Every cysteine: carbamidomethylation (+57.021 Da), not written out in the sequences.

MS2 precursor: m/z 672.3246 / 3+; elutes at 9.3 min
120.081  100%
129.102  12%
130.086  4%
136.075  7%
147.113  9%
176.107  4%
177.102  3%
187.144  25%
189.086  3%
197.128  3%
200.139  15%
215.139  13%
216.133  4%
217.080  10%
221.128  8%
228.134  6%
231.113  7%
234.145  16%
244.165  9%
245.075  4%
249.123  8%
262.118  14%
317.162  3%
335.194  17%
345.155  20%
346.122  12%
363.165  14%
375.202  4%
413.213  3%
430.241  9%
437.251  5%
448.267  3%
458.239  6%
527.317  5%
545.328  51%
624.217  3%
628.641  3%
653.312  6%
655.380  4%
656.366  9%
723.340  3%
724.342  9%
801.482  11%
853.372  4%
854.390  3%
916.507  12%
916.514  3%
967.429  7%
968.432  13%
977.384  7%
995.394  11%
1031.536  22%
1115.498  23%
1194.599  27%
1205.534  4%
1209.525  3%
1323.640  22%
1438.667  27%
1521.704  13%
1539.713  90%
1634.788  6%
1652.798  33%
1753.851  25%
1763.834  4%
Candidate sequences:
1. GGFTITDEYDDKQPLTSK (0.99)
Modified residues: none
Elemental formula: C88H135N21O33
Monoisotopic mass: 2013.9531 Da
Matched intensity: 80%
Cleavages seen: 13 of 17
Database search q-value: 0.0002
Neutral mass: 2013.952 Da
Order not fixed by the main ion series: G1-F3, K12-Q13, P14-L15
Assigned peaks: imm F (120.08) | y1-H2O (129.10) | y1-NH3 (130.09) | imm Y (136.08) | y1 (147.11) | int TI-CO (187.14) | int TS (189.09) | int TI-H2O (197.13) | int TI (215.14) | y2-H2O (216.13) | int TD (217.08) | int FT-CO (221.13) | int FT-H2O (231.11) | y2 (234.15) | int DE (245.08) | int FT (249.12) | b3 (262.12) | y3 (335.19) | b4-H2O (345.16) | int TDE (346.12) | b4 (363.17) | b5-H2O (458.24) | y5-H2O (527.32) | y5 (545.33) | y6-H2O (655.38) | y6-NH3 (656.37) | y7 (801.48) | y8 (916.51) | y9 (1031.54) | y10 (1194.60) | y11 (1323.64) | y12 (1438.67) | y13-H2O (1521.70) | y13 (1539.71) | y14-H2O (1634.79) | y14 (1652.80) | y15 (1753.85)

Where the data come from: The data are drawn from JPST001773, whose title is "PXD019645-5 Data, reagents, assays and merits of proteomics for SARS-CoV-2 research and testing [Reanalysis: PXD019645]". Cleaved with trypsin. Instrument used: Orbitrap Fusion Lumos.